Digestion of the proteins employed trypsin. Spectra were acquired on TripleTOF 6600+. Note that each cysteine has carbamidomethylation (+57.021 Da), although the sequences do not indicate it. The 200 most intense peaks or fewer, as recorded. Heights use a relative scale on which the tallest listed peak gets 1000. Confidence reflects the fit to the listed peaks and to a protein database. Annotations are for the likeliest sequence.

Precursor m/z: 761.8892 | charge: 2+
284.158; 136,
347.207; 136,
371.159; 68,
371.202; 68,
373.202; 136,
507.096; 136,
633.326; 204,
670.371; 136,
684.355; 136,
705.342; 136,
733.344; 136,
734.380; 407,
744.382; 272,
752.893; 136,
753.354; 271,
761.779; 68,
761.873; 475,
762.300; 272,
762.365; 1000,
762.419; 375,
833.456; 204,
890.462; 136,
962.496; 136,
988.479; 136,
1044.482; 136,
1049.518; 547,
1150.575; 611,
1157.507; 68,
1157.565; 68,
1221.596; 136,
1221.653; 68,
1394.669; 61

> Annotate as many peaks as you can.
347.207 = y3, 633.326 = y6, 734.380 = y7, 833.456 = y8, 962.496 = y9, 1049.518 = y10, 1150.575 = y11, 1221.596 = y12, 373.202 = b4, 890.462 = b9, 284.158 = b3-H2O, 752.893 = precursor-H2O++

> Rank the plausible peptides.
TSLATSEVTSAQTAR
Confidence in the match: confident

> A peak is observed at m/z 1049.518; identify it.
m/z 1049.518 is assigned as y10, that is, the last 10 residues (SEVTSAQTAR), charge 1+.